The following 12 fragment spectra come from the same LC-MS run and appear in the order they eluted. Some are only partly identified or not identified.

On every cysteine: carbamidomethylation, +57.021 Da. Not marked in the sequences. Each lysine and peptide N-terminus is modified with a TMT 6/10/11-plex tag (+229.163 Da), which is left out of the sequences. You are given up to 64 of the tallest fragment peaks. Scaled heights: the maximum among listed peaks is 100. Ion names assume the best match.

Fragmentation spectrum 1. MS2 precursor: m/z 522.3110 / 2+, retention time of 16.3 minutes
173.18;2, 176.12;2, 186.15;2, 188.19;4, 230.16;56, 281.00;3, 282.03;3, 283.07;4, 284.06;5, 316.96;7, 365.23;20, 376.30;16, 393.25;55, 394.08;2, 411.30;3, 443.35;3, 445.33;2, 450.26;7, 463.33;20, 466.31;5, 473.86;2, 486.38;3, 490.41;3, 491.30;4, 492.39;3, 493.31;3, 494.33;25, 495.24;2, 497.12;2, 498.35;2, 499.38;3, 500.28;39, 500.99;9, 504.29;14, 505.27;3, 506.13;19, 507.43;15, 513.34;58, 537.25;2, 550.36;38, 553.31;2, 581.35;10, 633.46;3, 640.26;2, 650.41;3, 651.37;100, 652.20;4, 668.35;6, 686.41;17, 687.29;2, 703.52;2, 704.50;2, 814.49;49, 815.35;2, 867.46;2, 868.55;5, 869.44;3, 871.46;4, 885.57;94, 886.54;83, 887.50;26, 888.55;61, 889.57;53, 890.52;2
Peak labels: no ion series assigned
Best hit: no confident match
Observed mass: 1042.607 Da

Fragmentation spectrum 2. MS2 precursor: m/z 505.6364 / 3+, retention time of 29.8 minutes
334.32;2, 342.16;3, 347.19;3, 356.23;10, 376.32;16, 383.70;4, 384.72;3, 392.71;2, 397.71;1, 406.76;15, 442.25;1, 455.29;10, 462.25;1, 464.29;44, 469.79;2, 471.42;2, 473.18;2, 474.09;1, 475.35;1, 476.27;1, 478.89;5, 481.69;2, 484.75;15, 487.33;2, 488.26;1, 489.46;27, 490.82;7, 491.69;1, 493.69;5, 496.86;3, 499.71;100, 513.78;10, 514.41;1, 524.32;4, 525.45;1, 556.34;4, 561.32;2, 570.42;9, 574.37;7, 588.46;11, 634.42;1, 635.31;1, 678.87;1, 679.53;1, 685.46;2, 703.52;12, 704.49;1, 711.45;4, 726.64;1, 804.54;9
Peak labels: 499.71 -> precursor-H2O³⁺; 464.29 -> b7²⁺; 489.46 -> y2; 376.32 -> y1; 406.76 -> b6²⁺; 703.52 -> y4; 588.46 -> y3; 455.29 -> b3-H2O or b7-H2O²⁺; 356.23 -> b5²⁺; 513.78 -> b8²⁺; 570.42 -> b9²⁺ or y3-H2O; 804.54 -> y5; 574.37 -> b4; 556.34 -> b4-H2O; 711.45 -> b5; 347.19 -> b5-H2O²⁺; 685.46 -> y4-H2O; 704.49 -> y4 isotope
Best hit: ATATHTDVLK (strong, 95%)
Modified residues: only the fixed ones | Precursor error: +0.3 ppm | Observed mass: 1513.887 Da

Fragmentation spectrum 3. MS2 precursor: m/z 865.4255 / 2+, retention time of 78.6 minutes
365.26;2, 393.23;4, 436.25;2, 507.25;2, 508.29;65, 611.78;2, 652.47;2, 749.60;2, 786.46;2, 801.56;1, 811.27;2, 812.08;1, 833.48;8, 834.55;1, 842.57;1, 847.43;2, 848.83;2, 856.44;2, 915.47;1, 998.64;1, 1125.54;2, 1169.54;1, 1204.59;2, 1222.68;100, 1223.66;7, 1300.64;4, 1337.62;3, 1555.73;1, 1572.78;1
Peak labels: no ion series assigned
Best hit: not identified
Observed mass: 1728.836 Da

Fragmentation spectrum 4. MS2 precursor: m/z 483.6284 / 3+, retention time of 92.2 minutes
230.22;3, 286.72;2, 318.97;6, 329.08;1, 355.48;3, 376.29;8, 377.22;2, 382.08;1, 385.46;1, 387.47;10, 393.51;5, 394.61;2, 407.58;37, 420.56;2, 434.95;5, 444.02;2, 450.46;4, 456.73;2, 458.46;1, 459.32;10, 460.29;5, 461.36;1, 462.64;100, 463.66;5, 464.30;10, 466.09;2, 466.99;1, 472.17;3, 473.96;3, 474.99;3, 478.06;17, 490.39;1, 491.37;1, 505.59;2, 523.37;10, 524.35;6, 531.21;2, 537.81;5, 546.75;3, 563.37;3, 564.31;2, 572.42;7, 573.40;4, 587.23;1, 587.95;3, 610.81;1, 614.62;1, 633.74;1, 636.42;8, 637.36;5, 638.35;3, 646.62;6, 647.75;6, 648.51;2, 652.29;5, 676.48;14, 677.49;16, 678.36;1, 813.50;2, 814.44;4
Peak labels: 407.58 -> b5²⁺; 478.06 -> precursor-H2O³⁺; 676.48 -> b4; 387.47 -> y4²⁺; 523.37 -> y2; 636.42 -> y3; 376.29 -> y1; 563.37 -> b3; 813.50 -> b5; 444.02 -> y5²⁺; 377.22 -> y1 isotope
Best hit: SVFLHLM[+15.9949]K (weak, 50%)
Observed mass: 1447.863 Da

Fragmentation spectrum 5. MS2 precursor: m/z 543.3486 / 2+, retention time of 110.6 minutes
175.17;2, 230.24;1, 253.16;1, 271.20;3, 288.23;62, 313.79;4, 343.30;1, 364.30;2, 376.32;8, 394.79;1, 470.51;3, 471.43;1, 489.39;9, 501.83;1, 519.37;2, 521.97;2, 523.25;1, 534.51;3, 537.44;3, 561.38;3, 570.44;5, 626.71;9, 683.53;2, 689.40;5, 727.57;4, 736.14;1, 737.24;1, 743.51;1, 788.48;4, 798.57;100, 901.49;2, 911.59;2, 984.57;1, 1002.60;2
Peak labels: 798.57 -> b5; 288.23 -> y2; 570.44 -> b3; 271.20 -> y2-NH3; 534.51 -> precursor-H2O²⁺; 175.17 -> y1; 683.53 -> b4; 911.59 -> b6; 343.30 -> b1
Best hit: LQVLDLR (moderate, 70%); LQVIDIR (very weak, 10%)
I/L variants: identical fragment masses.
Observed mass: 1084.683 Da

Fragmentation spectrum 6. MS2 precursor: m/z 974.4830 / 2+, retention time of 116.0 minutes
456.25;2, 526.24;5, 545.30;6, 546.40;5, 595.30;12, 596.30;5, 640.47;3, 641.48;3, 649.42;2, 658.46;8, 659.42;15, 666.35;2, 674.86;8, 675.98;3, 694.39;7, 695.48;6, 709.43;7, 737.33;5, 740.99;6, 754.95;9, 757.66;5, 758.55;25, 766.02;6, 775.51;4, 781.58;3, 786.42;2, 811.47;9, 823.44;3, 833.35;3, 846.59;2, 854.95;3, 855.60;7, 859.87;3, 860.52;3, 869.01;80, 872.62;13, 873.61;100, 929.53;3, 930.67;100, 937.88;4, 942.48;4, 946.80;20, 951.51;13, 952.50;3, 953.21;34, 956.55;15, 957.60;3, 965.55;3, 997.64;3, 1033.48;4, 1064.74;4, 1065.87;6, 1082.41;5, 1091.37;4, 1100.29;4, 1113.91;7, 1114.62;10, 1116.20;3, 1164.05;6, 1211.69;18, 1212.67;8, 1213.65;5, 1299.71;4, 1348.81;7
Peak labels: no ion series assigned
Best hit: none found
Observed mass: 1946.951 Da

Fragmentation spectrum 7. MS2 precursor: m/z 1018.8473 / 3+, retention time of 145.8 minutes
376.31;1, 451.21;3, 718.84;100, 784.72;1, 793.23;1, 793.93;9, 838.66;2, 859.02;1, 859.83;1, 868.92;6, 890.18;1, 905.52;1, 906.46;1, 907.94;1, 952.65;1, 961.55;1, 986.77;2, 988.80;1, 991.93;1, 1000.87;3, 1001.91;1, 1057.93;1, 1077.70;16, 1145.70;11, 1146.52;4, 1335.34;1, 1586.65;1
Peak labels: no ion series assigned
Best hit: unknown
Observed mass: 3053.520 Da

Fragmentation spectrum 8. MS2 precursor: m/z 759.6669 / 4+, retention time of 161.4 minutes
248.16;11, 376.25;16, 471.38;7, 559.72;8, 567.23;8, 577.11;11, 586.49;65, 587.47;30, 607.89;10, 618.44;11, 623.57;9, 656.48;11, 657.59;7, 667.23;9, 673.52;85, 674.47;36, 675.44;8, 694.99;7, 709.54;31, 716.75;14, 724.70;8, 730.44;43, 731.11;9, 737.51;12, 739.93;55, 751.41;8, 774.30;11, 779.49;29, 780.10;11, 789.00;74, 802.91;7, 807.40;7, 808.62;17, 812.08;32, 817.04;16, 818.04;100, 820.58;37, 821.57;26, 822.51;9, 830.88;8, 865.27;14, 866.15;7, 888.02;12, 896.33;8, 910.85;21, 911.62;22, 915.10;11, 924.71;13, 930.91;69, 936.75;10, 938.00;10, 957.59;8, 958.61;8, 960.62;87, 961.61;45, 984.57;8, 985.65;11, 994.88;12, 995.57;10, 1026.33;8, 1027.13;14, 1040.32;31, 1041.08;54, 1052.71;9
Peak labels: no ion series assigned
Best hit: unassigned
Observed mass: 3034.638 Da

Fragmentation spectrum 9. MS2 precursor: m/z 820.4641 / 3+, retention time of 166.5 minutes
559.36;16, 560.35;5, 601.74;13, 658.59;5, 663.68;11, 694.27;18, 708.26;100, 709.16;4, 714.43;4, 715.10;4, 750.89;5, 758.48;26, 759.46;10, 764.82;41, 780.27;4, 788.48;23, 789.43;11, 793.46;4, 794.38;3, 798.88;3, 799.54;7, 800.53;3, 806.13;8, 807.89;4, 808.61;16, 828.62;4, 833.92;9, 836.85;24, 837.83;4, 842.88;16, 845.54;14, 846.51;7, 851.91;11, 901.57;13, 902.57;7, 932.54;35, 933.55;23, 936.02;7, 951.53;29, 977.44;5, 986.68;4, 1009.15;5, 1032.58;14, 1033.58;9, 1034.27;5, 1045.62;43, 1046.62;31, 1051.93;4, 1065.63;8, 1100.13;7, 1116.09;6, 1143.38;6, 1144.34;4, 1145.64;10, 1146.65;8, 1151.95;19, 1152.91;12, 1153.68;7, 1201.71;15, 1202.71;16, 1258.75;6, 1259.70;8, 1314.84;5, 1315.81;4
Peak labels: 764.82 -> y11²⁺; 808.61 -> y12²⁺; 1259.70 -> y9; 715.10 -> b10²⁺
Best hit: EQEEVSRLIDELQTAIK (weak, 50%)
Observed mass: 2458.370 Da

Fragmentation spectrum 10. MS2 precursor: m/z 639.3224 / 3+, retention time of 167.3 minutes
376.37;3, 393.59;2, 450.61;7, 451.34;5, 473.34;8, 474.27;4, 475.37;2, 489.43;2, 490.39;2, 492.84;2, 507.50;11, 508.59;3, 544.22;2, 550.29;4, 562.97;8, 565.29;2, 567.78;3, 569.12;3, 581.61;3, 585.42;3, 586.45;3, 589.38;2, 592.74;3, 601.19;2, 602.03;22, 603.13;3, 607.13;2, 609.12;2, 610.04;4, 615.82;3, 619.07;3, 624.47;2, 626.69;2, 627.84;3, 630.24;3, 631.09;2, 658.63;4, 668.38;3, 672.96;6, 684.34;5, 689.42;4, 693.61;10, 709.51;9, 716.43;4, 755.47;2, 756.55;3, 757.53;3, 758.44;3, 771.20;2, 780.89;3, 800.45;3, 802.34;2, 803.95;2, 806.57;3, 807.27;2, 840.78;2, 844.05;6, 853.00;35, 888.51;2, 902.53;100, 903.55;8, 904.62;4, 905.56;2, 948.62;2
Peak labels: no ion series assigned
Best hit: no confident match
Observed mass: 1914.945 Da

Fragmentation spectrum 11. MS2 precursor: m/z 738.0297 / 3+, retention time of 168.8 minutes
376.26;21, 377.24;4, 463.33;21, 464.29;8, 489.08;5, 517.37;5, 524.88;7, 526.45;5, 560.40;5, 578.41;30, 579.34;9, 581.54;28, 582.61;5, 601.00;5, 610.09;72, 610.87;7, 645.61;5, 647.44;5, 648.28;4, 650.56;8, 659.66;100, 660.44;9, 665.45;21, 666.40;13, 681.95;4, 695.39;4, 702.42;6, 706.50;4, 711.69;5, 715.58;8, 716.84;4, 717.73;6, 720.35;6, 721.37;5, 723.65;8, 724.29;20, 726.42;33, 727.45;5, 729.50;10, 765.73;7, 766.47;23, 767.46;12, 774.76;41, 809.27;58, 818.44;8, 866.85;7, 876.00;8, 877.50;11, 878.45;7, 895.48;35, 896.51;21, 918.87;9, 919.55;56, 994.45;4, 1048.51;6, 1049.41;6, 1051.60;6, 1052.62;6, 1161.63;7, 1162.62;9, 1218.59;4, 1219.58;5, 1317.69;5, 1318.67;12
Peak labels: no ion series assigned
Best hit: no reliable match
Observed mass: 2211.067 Da

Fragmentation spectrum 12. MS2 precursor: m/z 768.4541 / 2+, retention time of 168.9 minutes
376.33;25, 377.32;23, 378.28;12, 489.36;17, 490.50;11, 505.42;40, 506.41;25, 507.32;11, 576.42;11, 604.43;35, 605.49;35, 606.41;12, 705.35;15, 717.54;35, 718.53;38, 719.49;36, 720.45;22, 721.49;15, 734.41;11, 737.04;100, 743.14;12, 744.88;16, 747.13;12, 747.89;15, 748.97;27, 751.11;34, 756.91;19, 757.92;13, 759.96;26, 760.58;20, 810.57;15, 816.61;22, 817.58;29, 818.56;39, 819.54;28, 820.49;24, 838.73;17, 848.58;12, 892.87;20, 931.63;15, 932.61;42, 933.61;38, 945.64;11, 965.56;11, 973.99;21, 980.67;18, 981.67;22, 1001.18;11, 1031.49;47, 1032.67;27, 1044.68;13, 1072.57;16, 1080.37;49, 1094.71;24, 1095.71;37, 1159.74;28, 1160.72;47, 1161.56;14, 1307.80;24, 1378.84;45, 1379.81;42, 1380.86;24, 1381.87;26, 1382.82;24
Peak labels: no ion series assigned
Best hit: none found
Observed mass: 1534.894 Da

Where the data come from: Species: Homo sapiens. Sample details: run type: fraction series; strain: Jurkat; material: cells; health: T-cell acute lymphoblastic leukemia cell line; time: 4 hours; tmt channels: vehicle (DMSO) x3, ALV1 1 µM, ALV2 1 µM; fraction: 8. For digestion, trypsin was used. Fragmentation was carried out by CID, with Orbitrap Fusion Lumos as the instrument. The fragment scans are low resolution (about ±0.5 m/z).